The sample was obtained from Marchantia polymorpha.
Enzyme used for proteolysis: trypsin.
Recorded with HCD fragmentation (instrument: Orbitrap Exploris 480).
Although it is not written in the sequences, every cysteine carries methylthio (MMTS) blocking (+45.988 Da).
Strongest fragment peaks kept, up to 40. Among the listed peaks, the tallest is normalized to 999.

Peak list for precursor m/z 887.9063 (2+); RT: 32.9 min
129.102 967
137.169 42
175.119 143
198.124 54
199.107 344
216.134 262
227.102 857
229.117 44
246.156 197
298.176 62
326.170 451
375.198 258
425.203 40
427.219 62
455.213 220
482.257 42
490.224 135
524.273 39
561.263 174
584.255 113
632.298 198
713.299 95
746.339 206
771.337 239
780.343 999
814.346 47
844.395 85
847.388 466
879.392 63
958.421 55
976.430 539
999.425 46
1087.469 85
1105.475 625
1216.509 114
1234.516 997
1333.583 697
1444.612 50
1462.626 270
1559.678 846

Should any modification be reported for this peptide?
None.

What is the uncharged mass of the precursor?
By the relation M = (m/z − 1.00728) × 2, M is 1773.798 Da.

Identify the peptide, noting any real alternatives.
SKPEVEEETNAADEAR [confident, 99%]

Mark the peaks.
175.119 [y1], 246.156 [y2], 375.198 [y3], 490.224 [y4], 561.263 [y5], 632.298 [y6], 746.339 [y7], 847.388 [y8], 976.430 [y9], 1105.475 [y10], 1234.516 [y11], 1333.583 [y12], 1462.626 [y13], 1559.678 [y14], 780.343 [y14^2], 844.395 [y15^2], 216.134 [b2], 958.421 [y9-18], 1087.469 [y10-18], 1216.509 [y11-18], 1444.612 [y13-18], 771.337 [y14-18^2], 198.124 [b2-18], 199.107 [b2-17], 425.203 [b4-17], 524.273 [b5-17], 879.392 [parent-17^2], 227.102 [internal PE], 229.117 [internal EV], 326.170 [internal PEV], 455.213 [internal PEVE], 584.255 [internal PEVEE], 713.299 [internal PEVEEE]